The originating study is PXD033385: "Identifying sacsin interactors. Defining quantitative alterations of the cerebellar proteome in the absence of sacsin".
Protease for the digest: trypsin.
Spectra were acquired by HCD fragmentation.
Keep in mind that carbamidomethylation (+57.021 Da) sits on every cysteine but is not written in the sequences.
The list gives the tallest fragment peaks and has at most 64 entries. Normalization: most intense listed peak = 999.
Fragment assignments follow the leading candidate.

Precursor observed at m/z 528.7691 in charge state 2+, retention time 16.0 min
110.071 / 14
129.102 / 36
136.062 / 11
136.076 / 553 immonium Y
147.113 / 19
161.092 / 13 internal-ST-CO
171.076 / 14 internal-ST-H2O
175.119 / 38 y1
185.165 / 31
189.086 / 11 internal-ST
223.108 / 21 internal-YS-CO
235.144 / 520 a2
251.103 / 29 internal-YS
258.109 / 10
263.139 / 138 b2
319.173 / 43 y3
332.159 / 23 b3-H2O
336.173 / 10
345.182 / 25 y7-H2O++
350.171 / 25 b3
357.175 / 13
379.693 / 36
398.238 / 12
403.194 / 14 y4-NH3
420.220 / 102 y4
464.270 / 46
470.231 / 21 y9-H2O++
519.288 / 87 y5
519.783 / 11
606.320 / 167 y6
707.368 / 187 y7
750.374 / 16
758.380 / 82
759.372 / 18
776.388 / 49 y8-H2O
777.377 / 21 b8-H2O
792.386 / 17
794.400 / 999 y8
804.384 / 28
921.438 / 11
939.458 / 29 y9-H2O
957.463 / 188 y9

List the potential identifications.
VYSTSVTGSR
Match confidence: secure
Close rivals: -

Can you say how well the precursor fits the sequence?
Computed m/z 528.7696, giving -1.0 ppm error.